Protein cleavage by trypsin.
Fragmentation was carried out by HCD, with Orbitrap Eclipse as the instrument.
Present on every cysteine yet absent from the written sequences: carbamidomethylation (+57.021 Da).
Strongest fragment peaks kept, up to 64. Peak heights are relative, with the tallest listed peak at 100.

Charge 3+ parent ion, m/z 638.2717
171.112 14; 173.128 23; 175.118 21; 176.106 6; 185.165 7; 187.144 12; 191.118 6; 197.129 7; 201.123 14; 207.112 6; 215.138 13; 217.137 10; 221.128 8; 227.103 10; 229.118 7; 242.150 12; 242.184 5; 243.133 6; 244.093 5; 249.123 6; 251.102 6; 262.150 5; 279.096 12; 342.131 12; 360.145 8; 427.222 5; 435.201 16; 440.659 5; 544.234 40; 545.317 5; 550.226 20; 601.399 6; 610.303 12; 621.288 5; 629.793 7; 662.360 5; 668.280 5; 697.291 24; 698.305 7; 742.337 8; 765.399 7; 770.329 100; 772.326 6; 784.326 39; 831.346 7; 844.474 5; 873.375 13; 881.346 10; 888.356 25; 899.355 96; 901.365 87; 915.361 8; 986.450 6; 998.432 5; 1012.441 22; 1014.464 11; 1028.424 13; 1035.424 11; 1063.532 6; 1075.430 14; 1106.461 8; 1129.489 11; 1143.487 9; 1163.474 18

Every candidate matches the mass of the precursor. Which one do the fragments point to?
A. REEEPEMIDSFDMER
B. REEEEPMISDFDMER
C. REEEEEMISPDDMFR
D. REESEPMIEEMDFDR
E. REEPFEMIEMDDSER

A, i.e. REEEPEMIDSFDMER. The matched b and y ions number 13 for A, 11 for B, 2 for C, 1 for D and 2 for E.

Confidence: 99%
Ion assignments: 175.118 = y1 | 435.201 = y3 | 550.226 = y4 | 697.291 = y5 | 784.326 = y6 | 899.355 = y7 | 1012.441 = y8 | 1143.487 = y9 | 544.234 = b4 | 770.329 = b6 | 901.365 = b7 | 1014.464 = b8 | 1129.489 = b9 | 881.346 = y7-H2O | 742.337 = a6 | 873.375 = a7 | 201.123 = ID-CO internal | 227.103 = EP internal | 229.118 = ID internal